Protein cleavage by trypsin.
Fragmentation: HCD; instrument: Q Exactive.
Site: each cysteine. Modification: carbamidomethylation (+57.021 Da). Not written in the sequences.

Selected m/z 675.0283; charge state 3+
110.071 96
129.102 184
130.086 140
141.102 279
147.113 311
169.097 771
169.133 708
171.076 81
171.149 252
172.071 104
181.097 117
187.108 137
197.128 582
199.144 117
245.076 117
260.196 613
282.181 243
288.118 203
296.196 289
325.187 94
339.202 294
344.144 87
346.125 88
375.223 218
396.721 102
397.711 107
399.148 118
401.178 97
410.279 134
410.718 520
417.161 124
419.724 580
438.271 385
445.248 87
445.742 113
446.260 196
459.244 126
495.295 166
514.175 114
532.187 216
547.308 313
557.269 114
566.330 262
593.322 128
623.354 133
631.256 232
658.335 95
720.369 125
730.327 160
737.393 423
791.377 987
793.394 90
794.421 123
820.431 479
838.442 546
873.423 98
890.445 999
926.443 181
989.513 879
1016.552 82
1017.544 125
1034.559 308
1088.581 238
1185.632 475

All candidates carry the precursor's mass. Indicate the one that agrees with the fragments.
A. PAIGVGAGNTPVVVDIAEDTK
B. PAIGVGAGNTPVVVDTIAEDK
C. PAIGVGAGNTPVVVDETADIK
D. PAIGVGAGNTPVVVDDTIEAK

It is C, PAIGVGAGNTPVVVDETADIK.

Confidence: 99%
Assigned peaks: y(8)+ at 890.445 | y(7)+ at 791.377 | y(9)+ at 989.513 | b(2)+ at 169.097 | int PV-CO at 169.133 | y(2)+ at 260.196 | int PV at 197.128 | b(10)+ at 838.442 | b(10)-H2O+ at 820.431 | y(11)+ at 1185.632 | b(9)+ at 737.393 | b(5)+ at 438.271 | y(5)+ at 547.308 | y(1)+ at 147.113 | b(12)+ at 1034.559 | b(4)+ at 339.202 | int PVV at 296.196 | a(2)+ at 141.102 | b(7)+ at 566.330 | int VV-CO at 171.149 | b(3)+ at 282.181 | y(10)+ at 1088.581 | y(3)+ at 375.223 | int TAD at 288.118 | y(4)+ at 446.260 | y(1)-H2O+ at 129.102 | b(6)+ at 495.295 | y(1)-NH3+ at 130.086 | b(8)+ at 623.354 | y(11)++ at 593.322 | b(12)-NH3+ at 1017.544 | b(9)-NH3+ at 720.369 | int DETA at 417.161 | int DE at 245.076 | int VV at 199.144 | int GN at 172.071 | y(8)-NH3+ at 873.423 | y(6)-H2O+ at 658.335 | int DET at 346.125 | int VDE at 344.144 | b(12)-H2O+ at 1016.552